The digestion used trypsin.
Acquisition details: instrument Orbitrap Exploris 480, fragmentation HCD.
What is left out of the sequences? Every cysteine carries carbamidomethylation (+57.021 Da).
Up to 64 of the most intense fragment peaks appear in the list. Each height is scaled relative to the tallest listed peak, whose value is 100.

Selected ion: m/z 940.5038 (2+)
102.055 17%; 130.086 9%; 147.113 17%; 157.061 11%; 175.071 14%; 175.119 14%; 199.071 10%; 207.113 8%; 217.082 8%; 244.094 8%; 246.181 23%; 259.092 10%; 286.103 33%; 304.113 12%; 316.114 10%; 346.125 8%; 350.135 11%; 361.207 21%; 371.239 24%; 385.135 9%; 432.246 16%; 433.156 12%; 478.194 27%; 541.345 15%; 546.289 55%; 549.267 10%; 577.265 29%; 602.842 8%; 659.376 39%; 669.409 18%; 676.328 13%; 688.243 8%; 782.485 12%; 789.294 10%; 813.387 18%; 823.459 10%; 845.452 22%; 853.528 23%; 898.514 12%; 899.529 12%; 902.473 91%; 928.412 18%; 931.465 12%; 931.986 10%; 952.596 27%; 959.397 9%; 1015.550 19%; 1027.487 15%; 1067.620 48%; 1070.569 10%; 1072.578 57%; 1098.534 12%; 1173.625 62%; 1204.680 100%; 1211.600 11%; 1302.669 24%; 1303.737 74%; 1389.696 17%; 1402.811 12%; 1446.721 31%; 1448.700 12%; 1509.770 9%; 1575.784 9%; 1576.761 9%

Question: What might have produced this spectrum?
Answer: {"AYDQVVHDVAIQGLPVR": 0.99}

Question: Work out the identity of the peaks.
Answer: 175.119 -> y1, 371.239 -> y3, 541.345 -> y5, 669.409 -> y6, 782.485 -> y7, 853.528 -> y8, 952.596 -> y9, 1067.620 -> y10, 1204.680 -> y11, 602.842 -> y11 2+, 1303.737 -> y12, 1402.811 -> y13, 823.459 -> y15 2+, 350.135 -> b3, 478.194 -> b4, 577.265 -> b5, 676.328 -> b6, 813.387 -> b7, 928.412 -> b8, 1027.487 -> b9, 1098.534 -> b10, 1211.600 -> b11, 1509.770 -> b14, 207.113 -> a2, 549.267 -> a5, 931.986 -> p-NH3 2+, 244.094 -> int(DQ)
Looks chimeric with: SSEEGSETGLGWINADVK, 2+, precursor 939.94. Ions: 147.113 -> y1, 175.071 -> b2, 246.181 -> y2, 304.113 -> b3, 361.207 -> y3, 432.246 -> y4, 433.156 -> b4, 546.289 -> y5, 659.376 -> y6, 845.452 -> y7, 902.473 -> y8, 1072.578 -> y10, 1173.625 -> y11, 1302.669 -> y12, 1389.696 -> y13, 1446.721 -> y14